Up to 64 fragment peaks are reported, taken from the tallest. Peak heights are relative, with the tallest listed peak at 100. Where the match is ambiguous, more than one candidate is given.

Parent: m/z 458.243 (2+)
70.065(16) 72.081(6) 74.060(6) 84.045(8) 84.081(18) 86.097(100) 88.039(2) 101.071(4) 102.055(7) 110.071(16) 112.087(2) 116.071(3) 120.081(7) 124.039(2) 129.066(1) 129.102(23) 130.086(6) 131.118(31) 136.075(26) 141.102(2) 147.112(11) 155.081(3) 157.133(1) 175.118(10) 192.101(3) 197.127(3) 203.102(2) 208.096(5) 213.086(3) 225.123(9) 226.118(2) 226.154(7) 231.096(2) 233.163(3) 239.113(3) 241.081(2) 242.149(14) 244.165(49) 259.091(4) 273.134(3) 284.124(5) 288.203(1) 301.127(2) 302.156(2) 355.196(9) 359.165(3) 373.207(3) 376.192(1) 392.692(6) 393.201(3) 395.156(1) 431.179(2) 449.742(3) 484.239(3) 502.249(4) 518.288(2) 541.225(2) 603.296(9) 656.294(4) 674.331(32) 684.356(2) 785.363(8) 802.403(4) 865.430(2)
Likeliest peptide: LQATEEPK
How sure: very strong, 99%
Runners-up: n/a
Modifications: none; Formula: C39H66N10O15; Monoisotopic mass: 914.4709 Da; Intensity explained: 68%; Bonds covered: 6 of 7; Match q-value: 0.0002; Protein: Dynein light intermediate chain (MEDL_25344, A0A8S3RSU2); Residues: 65-72; Species: Mytilus edulis; Observed mass: 914.471 Da; Order taken from the database: L1-Q2
Ion assignments: 70.065 = imm P, 74.060 = imm T, 84.045 = imm E-H2O, 84.081 = imm K-NH3, 86.097 = imm L/I, 101.071 = imm Q, 102.055 = imm E, 129.102 = y1-H2O, 130.086 = y1-NH3, 147.112 = y1, 203.102 = internal TE-CO, 213.086 = internal TE-H2O, 225.123 = b2-NH3, 226.154 = y2-H2O, 231.096 = internal TE, 241.081 = internal EE-H2O, 242.149 = b2, 244.165 = y2, 259.091 = internal EE, 302.156 = y5++, 355.196 = y3-H2O, 373.207 = y3, 392.692 = y7-H2O++, 431.179 = internal ATEE, 484.239 = y4-H2O, 502.249 = y4, 603.296 = y5, 674.331 = y6, 785.363 = y7-NH3

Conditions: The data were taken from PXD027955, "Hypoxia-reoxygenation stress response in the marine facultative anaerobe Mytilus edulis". This sample is of Mytilus edulis origin. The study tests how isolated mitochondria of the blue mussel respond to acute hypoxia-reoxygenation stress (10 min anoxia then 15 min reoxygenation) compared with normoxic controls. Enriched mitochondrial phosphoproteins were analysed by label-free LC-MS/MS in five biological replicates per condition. Conditions of this sample: material: digestive gland mitochondria; extract: phosphoprotein enrichment; treatment: hypoxia-reoxygenation (10 min anoxia, 15 min reoxygenation). The digesting enzyme was trypsin. Mass spectrometer: Q Exactive.